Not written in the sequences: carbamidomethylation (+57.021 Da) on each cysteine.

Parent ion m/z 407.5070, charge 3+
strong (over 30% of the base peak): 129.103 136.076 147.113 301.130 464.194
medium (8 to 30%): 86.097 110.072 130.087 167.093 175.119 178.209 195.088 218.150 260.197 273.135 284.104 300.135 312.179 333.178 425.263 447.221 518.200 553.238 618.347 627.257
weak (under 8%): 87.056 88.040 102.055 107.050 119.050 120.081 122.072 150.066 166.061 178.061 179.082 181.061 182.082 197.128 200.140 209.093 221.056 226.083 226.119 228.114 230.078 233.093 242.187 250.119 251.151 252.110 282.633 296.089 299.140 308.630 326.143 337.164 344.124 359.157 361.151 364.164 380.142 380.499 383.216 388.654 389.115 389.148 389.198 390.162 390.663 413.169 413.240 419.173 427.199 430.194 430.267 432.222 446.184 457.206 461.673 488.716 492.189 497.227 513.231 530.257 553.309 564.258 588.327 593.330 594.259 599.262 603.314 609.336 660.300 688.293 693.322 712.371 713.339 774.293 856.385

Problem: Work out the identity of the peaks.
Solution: 147.113 (y(1)), 218.150 (y(2)), 333.178 (y(3)), 167.093 (y(3)++), 447.221 (y(4)), 594.259 (y(5)), 301.130 (b(2)), 464.194 (b(3)), 627.257 (b(4)), 774.293 (b(5)), 129.103 (y(1)-H2O), 130.087 (y(1)-NH3), 200.140 (y(2)-H2O), 430.194 (y(4)-NH3), 530.257 (y(5)-CH4SO), 693.322 (y(6)-CH4SO), 856.385 (y(7)-CH4SO), 446.184 (b(3)-H2O), 273.135 (a(2)), 599.262 (a(4)), 230.078 (internal ND), 87.056 (N immonium), 88.040 (D immonium), 110.072 (H immonium), 136.076 (Y immonium)

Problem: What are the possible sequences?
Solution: YHYYM[Oxidation]NDAK
Probability correct: 99%
Other candidates: none found